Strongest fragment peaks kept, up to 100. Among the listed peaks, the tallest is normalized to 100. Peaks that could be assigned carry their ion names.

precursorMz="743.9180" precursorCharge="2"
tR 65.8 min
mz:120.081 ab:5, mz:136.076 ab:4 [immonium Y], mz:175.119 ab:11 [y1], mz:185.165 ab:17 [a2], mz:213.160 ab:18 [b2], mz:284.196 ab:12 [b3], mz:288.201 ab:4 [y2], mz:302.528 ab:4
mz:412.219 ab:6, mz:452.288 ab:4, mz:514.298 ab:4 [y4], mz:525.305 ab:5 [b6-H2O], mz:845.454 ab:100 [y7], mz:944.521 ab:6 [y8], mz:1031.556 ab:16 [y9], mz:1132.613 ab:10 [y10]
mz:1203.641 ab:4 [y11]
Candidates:
1. VLAATSVPYAPELR - high
Elemental formula: C68H111N17O20 | Intensity explained: 92% | Backbone bonds with an ion: 9 of 13 | Measured neutral mass: 1485.821 Da | Order not fixed by the main ion series: V1-L2, P8-A10, P11-E12

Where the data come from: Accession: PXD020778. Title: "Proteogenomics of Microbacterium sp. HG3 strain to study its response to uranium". The sample analysed here came from Microbacterium sp. Digestion: trypsin. The data come from Q Exactive HF.